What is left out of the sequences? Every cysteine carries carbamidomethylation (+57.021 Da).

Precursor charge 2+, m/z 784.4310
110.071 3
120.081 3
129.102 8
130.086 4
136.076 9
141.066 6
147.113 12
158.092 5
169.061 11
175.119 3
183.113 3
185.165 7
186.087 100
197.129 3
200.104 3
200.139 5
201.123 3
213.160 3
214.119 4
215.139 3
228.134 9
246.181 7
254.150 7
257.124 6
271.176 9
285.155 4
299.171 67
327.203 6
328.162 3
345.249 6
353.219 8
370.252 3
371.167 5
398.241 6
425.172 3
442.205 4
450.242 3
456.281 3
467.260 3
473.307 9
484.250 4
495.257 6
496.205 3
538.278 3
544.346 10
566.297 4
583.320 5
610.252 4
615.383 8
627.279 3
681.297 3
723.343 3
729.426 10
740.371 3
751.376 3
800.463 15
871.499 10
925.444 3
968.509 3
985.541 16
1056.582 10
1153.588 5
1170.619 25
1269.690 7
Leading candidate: ANLVNANAANAAQVVK
Posterior probability: 99%
PTMs: none
Intensity explained: 82%
Backbone bonds with an ion: 14 of 15
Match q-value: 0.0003
Order taken from the database: A1-N2
Peak identities: y1-H2O 129.102 | y1-NH3 130.086 | y1 147.113 | a2 158.092 | b2-NH3 169.061 | internal LV-CO 185.165 | b2 186.087 | internal AQ 200.104 | internal NL-CO 200.139 | internal LV 213.160 | internal VN 214.119 | internal NL 228.134 | y2 246.181 | internal ANA 257.124 | a3 271.176 | internal VNA 285.155 | b3 299.171 | internal NLV 327.203 | internal ANAA 328.162 | y3 345.249 | internal NANA 371.167 | b4 398.241 | y4-NH3 456.281 | y4 473.307 | b5-NH3 495.257 | y5 544.346 | b6-NH3 566.297 | b6 583.320 | y6 615.383 | y7 729.426 | b8-NH3 751.376 | y8 800.463 | y9 871.499 | y10-NH3 968.509 | y10 985.541 | y11 1056.582 | y12-NH3 1153.588 | y12 1170.619 | y13 1269.690

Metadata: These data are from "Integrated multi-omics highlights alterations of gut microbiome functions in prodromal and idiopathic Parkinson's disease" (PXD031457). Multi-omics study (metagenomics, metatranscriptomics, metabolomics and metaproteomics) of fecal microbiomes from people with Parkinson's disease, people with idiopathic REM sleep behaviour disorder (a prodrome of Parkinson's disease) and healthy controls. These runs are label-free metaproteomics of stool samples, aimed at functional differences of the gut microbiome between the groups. Recorded for this sample: organism: human gut metagenome; material: feces. For digestion, trypsin was used. Acquired on Q Exactive HF.